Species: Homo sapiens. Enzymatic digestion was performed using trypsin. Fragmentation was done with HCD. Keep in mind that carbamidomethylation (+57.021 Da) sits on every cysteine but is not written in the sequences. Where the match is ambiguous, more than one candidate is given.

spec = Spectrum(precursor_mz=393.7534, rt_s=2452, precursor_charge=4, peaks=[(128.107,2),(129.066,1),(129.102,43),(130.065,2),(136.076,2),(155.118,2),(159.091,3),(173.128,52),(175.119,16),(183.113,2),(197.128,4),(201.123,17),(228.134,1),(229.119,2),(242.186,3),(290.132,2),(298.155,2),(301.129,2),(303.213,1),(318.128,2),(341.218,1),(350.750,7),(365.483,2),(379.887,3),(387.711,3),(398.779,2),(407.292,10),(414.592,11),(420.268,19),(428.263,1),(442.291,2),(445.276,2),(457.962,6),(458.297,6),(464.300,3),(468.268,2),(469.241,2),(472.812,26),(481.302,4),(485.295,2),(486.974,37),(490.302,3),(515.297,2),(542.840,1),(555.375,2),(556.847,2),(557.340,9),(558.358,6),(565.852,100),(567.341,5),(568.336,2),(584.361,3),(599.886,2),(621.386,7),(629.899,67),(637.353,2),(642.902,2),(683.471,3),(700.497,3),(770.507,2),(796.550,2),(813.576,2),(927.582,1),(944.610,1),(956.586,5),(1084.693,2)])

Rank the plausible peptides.
LSIKWMIKIRKR (prob. 99%)

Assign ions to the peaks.
y1 = 175.119, y2 = 303.213, y5 = 700.497, y5++ = 350.750, y6 = 813.576, y6++ = 407.292, y7 = 944.610, y7++ = 472.812, y8++ = 565.852, y9++ = 629.899, y9+++ = 420.268, y10+++ = 457.962, y11+++ = 486.974, y11++++ = 365.483, b2 = 201.123, b9++ = 557.340, y3-NH3 = 442.291, y4-NH3 = 555.375, y5-NH3 = 683.471, y6-NH3 = 796.550, y6-NH3++ = 398.779, y7-NH3 = 927.582, y7-NH3++ = 464.300, y9-NH3++ = 621.386, b2-H2O = 183.113, a2 = 173.128, int. IK = 242.186, int. WM-CO = 290.132, int. WM = 318.128, int. IKW = 428.263, int. SIKW = 515.297, Imm-W = 159.091, y10+++ M+1 = 458.297